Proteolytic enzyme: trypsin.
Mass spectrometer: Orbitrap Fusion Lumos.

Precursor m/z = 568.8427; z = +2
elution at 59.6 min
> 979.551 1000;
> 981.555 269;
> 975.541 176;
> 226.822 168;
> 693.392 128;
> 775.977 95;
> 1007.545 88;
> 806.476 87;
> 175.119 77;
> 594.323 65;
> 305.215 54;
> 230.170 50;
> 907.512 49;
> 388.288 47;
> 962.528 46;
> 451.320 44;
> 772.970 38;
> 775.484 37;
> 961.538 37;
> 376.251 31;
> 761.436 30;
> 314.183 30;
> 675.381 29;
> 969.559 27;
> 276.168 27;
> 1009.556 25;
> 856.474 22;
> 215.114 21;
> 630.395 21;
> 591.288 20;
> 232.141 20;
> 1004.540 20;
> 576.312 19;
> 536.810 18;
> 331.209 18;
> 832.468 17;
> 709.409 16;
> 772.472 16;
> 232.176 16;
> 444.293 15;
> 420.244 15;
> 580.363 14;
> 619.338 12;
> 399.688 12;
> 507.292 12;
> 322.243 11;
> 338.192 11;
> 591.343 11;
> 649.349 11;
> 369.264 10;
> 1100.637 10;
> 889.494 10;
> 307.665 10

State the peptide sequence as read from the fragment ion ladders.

Since the precursor at m/z 568.8427 has charge 2+, its neutral mass is 1135.671 Da.

y ions, from the C-terminus, starting at water plus a proton (19.018):
y1 175.119: +156.101 = R
y2 232.141: +57.022 = G
y3 331.209: +99.068 = V
y4 444.293: +113.084 = L/I
y6 630.395: +186.102 = perhaps S + V (order unknown)
y7 761.436: +131.041 = M
MH+ exceeds the last y ion by 375.24, corresponding to A with the terminal +304.21

b series read N-terminus first; origin at a proton (1.007):
b1 376.251: +375.244 = A with the terminal +304.21
b2 507.292: +131.041 = M
b3 594.323: +87.031 = S
b4 693.392: +99.069 = V
b5 806.476: +113.084 = L/I
From the final b ion to the whole peptide (MH+ minus water): 312.19 = a mass that would fit R + R

The peptide comes out as [+304.2071]-AMSVIVGR, calculated mass 1135.671 Da. Telling L from I takes more than these masses.

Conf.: 99%
Explained peaks:
y1+: 175.12
y2-NH3+: 215.11
y2+: 232.14
cleaved tag: 305.22
y3-NH3+: 314.18
y3+: 331.21
b1+: 376.25
y4+: 444.29
b2+: 507.29
b3-H2O+: 576.31
b3+: 594.32
y6+: 630.40
b4-H2O+: 675.38
b4+: 693.39
y7+: 761.44
b5+: 806.48